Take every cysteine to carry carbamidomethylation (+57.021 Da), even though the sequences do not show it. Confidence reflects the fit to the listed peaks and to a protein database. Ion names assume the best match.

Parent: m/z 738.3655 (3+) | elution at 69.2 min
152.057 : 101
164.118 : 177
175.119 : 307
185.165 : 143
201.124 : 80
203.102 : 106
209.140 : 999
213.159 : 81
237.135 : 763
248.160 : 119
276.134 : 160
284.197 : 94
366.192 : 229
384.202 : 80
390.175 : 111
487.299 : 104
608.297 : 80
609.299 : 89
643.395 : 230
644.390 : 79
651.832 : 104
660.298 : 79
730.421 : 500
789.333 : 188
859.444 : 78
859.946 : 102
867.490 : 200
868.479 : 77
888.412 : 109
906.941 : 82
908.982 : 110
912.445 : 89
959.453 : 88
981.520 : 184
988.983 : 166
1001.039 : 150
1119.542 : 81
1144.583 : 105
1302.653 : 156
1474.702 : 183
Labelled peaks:
175.119,y1+ +R
487.299,y4+ +QAI
730.421,y7+ +SGV
981.520,y9+ +NH
1144.583,y10+ +Y
1302.653,y12+ +GT
651.832,y12++
1474.702,y14+ +GD
988.983,y18++
237.135,b2+ +HV
384.202,b3+ +F
906.941,y17-NH3++
366.192,b3-H2O+
608.297,b5-H2O+
209.140,a2+
276.134,internal FQ
390.175,internal FQN
Possible sequences: {"HVFQNLGDGTYNHSGVQAIR": "99%"}
Calculated mass: 2212.0774 Da | Error: -1.2 ppm | Matched intensity: 62% | Cleavages seen: 9 of 19 | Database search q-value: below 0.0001 | Source protein: Pyruvate ferredoxin/flavodoxin oxidoreductase family protein (SPO1873, Q5LS95) | Protein positions: 492-511 | Species: Ruegeria pomeroyi | Residues whose order the peaks leave open: H1-V2, Q4-L6, G7-D8, G9-T10, N12-H13, S14-V16, Q17-I19

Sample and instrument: Species in the dataset: Alteromonas macleodii and Ruegeria pomeroyi DSS-3. Conditions of this sample: strain: DSS-3; material: cells; medium: glucose + acetate. Digestion: trypsin. Instrument: Orbitrap Fusion.